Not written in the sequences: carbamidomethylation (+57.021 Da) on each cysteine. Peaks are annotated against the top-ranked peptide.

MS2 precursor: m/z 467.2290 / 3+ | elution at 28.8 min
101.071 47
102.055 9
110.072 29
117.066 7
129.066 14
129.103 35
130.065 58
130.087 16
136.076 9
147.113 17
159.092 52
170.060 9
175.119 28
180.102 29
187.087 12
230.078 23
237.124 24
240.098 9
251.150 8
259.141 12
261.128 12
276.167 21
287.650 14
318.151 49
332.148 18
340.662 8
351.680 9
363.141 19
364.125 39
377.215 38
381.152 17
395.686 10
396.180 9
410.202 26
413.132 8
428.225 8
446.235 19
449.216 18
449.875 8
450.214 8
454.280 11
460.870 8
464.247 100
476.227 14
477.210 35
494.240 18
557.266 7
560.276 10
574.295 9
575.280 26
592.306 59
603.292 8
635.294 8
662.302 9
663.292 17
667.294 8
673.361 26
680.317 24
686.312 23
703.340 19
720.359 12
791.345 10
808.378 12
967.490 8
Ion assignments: 101.071 [a1] | 110.072 [immonium H] | 159.092 [immonium W] | 175.119 [y1] | 251.150 [HL internal] | 259.141 [y2-NH3] | 276.167 [y2] | 287.650 [y5-H2O++] | 332.148 [b5-NH3++] | 340.662 [b5++] | 351.680 [y6-H2O++] | 363.141 [b3-H2O] | 364.125 [b3-NH3] | 377.215 [y3] | 381.152 [b3] | 395.686 [b6-H2O++] | 396.180 [b6-NH3++] | 446.235 [y4-H2O] | 464.247 [y4] | 476.227 [b4-H2O] | 477.210 [b4-NH3] | 494.240 [b4] | 574.295 [y5-H2O] | 575.280 [y5-NH3] | 592.306 [y5] | 662.302 [b5-H2O] | 663.292 [b5-NH3] | 680.317 [b5] | 703.340 [y6-NH3] | 720.359 [y6] | 791.345 [b6-NH3] | 808.378 [b6]
Best match: QDHLWQQSTTR
Estimated confidence: confident
PTMs: none | Molecular formula: C59H90N20O20 | Calculated monoisotopic mass: 1398.6640 Da | Precursor error: +0.8 ppm | Cleavages seen: 8 of 10 | Source protein: Midasin (MDN1, Q9NU22) | Protein positions: 4376-4386 | Stretches of unproven order: Q1-H3

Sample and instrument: In terms of species, the sample is from Homo sapiens. Recorded for this sample: treatment: SP1 motif DNA; method: label-free; digestion: trypsin and LysC. Enzyme: trypsin. Fragmentation method: HCD.